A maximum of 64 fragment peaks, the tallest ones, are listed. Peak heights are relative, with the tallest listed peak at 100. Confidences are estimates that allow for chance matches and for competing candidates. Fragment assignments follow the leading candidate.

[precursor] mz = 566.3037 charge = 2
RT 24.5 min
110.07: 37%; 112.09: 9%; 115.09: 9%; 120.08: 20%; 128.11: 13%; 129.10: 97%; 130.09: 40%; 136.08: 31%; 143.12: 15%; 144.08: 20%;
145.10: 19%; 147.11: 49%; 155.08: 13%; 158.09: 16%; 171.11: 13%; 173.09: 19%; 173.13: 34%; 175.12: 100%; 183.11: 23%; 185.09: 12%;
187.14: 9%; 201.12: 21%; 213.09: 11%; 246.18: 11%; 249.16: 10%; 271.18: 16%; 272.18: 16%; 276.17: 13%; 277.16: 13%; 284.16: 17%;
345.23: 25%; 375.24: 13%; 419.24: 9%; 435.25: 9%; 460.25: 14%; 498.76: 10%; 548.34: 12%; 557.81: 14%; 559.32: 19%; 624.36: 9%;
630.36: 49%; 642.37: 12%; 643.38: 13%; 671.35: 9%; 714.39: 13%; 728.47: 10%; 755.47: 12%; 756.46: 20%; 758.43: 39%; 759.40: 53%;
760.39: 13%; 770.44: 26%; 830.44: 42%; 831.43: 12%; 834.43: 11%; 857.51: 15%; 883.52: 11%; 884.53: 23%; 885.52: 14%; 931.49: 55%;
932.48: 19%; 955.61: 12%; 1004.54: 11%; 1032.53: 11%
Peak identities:
- 112.09: imm(R-NH3)
- 158.09: y1-NH3
- 173.13: a2
- 175.12: y1
- 183.11: b2-H2O
- 201.12: b2
- 284.16: b3-H2O
- 345.23: y3
- 460.25: y4
- 559.32: y5
- 630.36: y6
- 759.40: y7
- 830.44: y8
- 931.49: y9
- 1032.53: y10
Ranked matches:
1. VTTAEAVDVAR (0.99)
Modified residues: none; Chemical formula: C47H82N14O18; Calculated mass: 1130.5932 Da; Matched intensity: 36%; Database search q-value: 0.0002; Neutral mass: 1130.593 Da; Stretches of unproven order: V9-A10

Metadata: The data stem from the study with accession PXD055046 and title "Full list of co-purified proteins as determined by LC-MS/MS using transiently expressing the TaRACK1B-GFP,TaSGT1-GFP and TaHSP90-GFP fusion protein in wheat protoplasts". Sampled organism(s): Triticum aestivum. The digestion used trypsin. Fragmentation: HCD.